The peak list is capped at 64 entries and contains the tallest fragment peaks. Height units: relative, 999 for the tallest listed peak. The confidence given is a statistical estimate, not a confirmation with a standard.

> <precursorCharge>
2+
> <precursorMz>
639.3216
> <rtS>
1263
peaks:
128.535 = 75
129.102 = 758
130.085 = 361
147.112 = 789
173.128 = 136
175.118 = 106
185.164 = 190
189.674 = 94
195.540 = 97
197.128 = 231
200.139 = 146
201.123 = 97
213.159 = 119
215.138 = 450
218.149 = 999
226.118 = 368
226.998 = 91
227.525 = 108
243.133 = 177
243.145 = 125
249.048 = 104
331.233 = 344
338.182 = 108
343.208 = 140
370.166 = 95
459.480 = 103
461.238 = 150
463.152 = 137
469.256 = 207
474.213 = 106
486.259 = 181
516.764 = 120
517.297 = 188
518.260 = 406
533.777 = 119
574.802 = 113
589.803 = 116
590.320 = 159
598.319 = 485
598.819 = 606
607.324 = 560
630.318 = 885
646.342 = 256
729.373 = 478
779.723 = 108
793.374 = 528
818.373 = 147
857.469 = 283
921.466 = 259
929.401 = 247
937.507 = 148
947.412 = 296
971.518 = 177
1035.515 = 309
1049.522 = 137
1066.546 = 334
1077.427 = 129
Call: ELNKM[Oxidation]EGEIAK, probability 0.99
Modifications: oxidation on M5
Chemical formula: C53H92N14O20S
Calculated monoisotopic mass: 1276.6333 Da
Explained intensity: 67%
Bond coverage: 10 of 10
Taxon: Flavobacterium johnsoniae
Precursor neutral mass: 1276.629 Da
Residues whose order the peaks leave open: none
Peak annotations: 129.102 y1-H2O, 130.085 y1-NH3, 147.112 y1, 200.139 y2-H2O, 201.123 y2-NH3, 215.138 a2, 218.149 y2, 243.133 b2, 243.145 int(NK), 331.233 y3, 461.238 y8^2, 463.152 int(M[Oxidation]EGE), 474.213 b8^2, 486.259 y9-CH4SO^2, 517.297 y5, 518.260 y9^2, 574.802 y10^2, 607.324 prec-CH4SO^2, 630.318 prec-H2O^2, 646.342 y6, 729.373 y7-CH4SO, 793.374 y7, 818.373 b7, 857.469 y8-CH4SO, 921.466 y8, 929.401 b8-H2O, 947.412 b8, 971.518 y9-CH4SO, 1035.515 y9

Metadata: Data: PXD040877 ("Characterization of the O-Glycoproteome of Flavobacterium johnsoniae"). The sample comes from Flavobacterium johnsoniae UW101. Experimental condition: strain: UW101; extract: SDS-PAGE gel bands, trypsin digest. Digestion of the proteins employed trypsin. Measurements were performed with Orbitrap Fusion Lumos as the instrument.